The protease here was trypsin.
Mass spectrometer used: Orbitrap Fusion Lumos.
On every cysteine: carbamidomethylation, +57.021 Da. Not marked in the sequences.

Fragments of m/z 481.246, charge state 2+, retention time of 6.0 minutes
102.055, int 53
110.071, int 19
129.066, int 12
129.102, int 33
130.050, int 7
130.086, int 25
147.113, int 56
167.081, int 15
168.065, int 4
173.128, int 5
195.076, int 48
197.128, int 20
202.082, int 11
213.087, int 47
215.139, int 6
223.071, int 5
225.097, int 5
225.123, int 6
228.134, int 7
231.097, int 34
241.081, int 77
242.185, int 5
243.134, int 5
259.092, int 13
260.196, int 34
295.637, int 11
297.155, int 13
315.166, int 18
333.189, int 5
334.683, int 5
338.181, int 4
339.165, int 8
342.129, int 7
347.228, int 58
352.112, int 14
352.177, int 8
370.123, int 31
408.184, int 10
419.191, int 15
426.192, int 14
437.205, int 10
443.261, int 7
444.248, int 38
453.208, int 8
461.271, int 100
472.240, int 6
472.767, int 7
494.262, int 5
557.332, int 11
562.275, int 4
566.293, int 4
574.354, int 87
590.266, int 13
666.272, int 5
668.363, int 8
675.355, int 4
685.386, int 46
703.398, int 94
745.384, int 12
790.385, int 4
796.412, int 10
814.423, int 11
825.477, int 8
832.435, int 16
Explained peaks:
m/z 147.113: y1
m/z 260.196: y2
m/z 347.228: y3
m/z 461.271: y4
m/z 574.354: y5
m/z 703.398: y6
m/z 832.435: y7
m/z 259.092: b2
m/z 129.102: y1-18
m/z 130.086: y1-17
m/z 242.185: y2-18
m/z 443.261: y4-18
m/z 444.248: y4-17
m/z 557.332: y5-17
m/z 685.386: y6-18
m/z 814.423: y7-18
m/z 241.081: b2-18
m/z 370.123: b3-18
m/z 102.055: a1
m/z 231.097: a2
m/z 472.240: prec-18^2+
m/z 202.082: internal NS
m/z 215.139: internal EL-28
m/z 225.123: internal EL-18
m/z 228.134: internal LN
m/z 243.134: internal EL
m/z 297.155: internal LNS-18
m/z 315.166: internal LNS
Assignment: EEELNSLK (0.95)
Chemical formula: C40H68N10O17 | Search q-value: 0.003 | Observed mass: 960.477 Da | Order taken from the database: none
Probably mixed in: HSLDHLLK/2 at m/z 481.77, with b2 225.097, b3 338.181, b4 453.208, b5 590.266, y7 825.477